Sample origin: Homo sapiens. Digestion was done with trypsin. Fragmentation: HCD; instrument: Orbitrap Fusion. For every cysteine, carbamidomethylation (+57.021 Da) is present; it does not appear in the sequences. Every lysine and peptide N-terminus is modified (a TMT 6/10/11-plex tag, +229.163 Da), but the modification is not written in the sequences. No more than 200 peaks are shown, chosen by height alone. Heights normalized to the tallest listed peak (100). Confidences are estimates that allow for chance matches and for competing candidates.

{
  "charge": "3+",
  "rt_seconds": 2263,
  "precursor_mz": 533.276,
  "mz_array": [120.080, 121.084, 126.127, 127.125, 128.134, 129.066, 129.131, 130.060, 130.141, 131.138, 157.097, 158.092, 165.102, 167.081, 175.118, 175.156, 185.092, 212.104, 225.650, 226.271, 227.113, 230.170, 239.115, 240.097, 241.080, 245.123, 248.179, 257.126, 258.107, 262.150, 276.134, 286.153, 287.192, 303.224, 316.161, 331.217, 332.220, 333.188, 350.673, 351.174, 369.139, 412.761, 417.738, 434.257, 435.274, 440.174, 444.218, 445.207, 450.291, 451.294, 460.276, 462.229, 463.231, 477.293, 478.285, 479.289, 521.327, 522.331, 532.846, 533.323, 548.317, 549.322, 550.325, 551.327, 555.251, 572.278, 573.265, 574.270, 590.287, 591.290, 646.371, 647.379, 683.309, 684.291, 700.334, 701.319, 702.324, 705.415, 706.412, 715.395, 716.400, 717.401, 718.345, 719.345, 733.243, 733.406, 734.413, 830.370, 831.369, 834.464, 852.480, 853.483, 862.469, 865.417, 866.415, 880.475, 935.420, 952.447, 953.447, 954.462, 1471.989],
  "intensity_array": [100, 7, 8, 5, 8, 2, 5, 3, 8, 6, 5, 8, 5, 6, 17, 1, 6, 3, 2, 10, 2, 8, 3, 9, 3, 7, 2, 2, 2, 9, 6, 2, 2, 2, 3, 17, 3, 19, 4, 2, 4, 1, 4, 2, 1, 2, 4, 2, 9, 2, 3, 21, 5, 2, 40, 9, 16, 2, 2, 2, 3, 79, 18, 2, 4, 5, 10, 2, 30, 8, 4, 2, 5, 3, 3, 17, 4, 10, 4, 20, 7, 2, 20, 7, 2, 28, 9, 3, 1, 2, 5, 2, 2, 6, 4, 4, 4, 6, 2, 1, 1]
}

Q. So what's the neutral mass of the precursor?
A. The m/z less the proton mass (1.00728), all multiplied by 3, is 1596.806 Da.

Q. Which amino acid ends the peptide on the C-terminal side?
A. R (arginine).

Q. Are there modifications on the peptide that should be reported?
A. Negative.

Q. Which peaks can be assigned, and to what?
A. [(175.118, "y_1 +R"), (262.150, "y_2 +S"), (333.188, "y_3 +A"), (462.229, "y_4 +E"), (590.287, "y_5 +Q"), (718.345, "y_6 +Q"), (865.417, "y_7 +F"), (952.447, "y_8 +S"), (331.217, "b_1 +T"), (478.285, "b_2 +F"), (549.322, "b_3 +A"), (646.371, "b_4 +P"), (733.406, "b_5 +S"), (880.475, "b_6 +F"), (158.092, "y_1-NH3"), (245.123, "y_2-NH3"), (316.161, "y_3-NH3"), (444.218, "y_4-H2O"), (445.207, "y_4-NH3"), (572.278, "y_5-H2O"), (573.265, "y_5-NH3"), (700.334, "y_6-H2O"), (701.319, "y_6-NH3"), (350.673, "y_6-H2O^2"), (935.420, "y_8-NH3"), (460.276, "b_2-H2O"), (715.395, "b_5-H2O"), (862.469, "b_6-H2O"), (303.224, "a_1"), (450.291, "a_2"), (521.327, "a_3"), (705.415, "a_5"), (852.480, "a_6"), (157.097, "internal PS-CO"), (167.081, "internal PS-H2O"), (185.092, "internal PS"), (240.097, "internal QE-H2O"), (257.126, "internal QQ"), (258.107, "internal QE"), (276.134, "internal FQ"), (120.080, "immonium F"), (230.170, "cleaved tag"), (126.127, "reporter"), (127.125, "reporter"), (128.134, "reporter"), (129.131, "reporter"), (130.141, "reporter"), (131.138, "reporter"), (121.084, "immonium F isotope"), (332.220, "b_1 isotope"), (351.174, "y_6-H2O^2 isotope"), (451.294, "a_2 isotope"), (463.231, "y_4 isotope"), (479.289, "b_2 isotope"), (522.331, "a_3 isotope"), (550.325, "b_3 isotope"), (551.327, "b_3 2nd isotope"), (574.270, "y_5-NH3 isotope"), (591.290, "y_5 isotope"), (647.379, "b_4 isotope"), (702.324, "y_6-NH3 isotope"), (716.400, "b_5-H2O isotope"), (717.401, "b_5-H2O 2nd isotope"), (719.345, "y_6 isotope"), (734.413, "b_5 isotope"), (853.483, "a_6 isotope"), (866.415, "y_7 isotope"), (953.447, "y_8 isotope")]

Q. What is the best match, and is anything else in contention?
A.
1. TFAPSFQQEASR [99%]